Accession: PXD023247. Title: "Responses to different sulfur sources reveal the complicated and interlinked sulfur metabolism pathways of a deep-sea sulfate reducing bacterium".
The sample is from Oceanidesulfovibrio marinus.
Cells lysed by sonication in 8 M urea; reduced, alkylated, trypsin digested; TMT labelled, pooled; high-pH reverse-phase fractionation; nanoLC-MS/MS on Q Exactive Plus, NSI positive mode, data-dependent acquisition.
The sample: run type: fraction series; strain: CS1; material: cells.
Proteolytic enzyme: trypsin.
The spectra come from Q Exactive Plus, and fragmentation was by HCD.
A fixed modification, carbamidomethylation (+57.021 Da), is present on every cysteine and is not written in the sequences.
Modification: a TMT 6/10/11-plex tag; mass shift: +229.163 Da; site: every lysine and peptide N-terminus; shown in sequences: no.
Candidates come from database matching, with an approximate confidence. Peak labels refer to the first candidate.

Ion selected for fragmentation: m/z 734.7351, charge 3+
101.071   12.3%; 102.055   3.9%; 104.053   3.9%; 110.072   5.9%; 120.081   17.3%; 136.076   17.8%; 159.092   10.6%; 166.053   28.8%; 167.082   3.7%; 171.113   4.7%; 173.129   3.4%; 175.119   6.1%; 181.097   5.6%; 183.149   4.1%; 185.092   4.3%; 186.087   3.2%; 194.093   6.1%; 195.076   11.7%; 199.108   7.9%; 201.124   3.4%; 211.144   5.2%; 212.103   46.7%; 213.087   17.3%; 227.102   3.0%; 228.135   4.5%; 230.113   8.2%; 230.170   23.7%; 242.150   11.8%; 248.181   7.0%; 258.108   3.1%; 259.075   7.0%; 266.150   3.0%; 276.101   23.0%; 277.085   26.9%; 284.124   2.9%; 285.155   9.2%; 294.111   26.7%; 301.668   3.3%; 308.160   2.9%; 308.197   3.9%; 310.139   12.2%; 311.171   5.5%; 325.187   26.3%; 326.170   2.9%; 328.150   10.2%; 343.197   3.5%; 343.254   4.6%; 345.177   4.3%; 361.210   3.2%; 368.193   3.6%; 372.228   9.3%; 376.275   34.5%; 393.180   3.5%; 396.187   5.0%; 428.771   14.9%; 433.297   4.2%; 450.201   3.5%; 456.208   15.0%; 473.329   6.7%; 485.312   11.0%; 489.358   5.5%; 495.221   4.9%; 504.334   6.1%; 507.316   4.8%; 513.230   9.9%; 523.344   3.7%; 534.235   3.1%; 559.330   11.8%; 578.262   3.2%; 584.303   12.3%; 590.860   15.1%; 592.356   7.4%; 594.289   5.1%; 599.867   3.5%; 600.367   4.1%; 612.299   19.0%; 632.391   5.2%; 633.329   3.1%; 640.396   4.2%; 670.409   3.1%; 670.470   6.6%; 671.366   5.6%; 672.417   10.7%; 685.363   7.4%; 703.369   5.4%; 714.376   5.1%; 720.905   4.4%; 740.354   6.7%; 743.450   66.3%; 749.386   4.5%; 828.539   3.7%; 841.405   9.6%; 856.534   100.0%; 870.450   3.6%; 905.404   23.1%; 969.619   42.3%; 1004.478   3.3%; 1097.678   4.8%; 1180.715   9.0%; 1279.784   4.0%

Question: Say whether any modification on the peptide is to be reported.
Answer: Reportable modification: yes; oxidation on M18.

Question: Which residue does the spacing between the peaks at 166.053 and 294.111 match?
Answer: The gap amounts to 128.058; the matching residue is glutamine (Q) at residue mass 128.059.

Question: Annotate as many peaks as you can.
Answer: 101.071: imm. Q; 102.055: imm. E; 104.053: imm. M; 166.053: y1+; 230.113: y2-CH4SO+; 230.170: whole tag; 276.101: y2-H2O+; 277.085: y2-NH3+; 285.155: int. QGV; 294.111: y2+; 310.139: int. PTE-H2O; 325.187: int. IQT-H2O; 328.150: int. PTE; 343.197: int. IQT; 343.254: b1+; 393.180: y3+; 450.201: y4+; 456.208: int. PTEQ; 513.230: int. PTEQG; 559.330: b3+; 578.262: y5+; 612.299: int. PTEQGV; 672.417: b4+; 743.450: b5+; 828.539: a6+; 841.405: y8-CH4SO+; 856.534: b6+; 905.404: y8+; 969.619: b7+; 1004.478: y9+; 1097.678: b8+; 1180.715: b9-H2O+; 1279.784: b10-H2O+

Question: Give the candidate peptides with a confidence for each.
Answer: LTDLALIQTVPTEQGVQM[+15.9949]
Posterior probability: 99%

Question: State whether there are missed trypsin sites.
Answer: Zero missed sites.